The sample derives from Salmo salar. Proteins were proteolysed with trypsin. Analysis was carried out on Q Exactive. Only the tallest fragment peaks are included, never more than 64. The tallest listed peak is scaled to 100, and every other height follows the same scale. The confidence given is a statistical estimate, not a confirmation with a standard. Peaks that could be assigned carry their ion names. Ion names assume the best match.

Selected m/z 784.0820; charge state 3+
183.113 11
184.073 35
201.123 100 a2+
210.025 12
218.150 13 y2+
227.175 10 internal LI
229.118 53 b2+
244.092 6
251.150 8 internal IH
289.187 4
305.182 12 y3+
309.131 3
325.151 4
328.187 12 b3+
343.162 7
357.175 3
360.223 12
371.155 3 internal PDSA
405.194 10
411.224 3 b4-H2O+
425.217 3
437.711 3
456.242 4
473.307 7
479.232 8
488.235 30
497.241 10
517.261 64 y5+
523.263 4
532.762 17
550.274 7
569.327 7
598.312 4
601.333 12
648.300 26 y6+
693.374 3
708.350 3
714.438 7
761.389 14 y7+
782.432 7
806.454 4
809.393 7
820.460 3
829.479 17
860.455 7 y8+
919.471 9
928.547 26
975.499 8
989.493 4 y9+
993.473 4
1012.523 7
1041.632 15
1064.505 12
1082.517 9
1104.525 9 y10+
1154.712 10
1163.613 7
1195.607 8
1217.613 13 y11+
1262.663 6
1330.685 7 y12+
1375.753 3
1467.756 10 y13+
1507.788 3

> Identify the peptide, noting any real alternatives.
DIVTANGVIHLIDEVLMPDSAK (99%)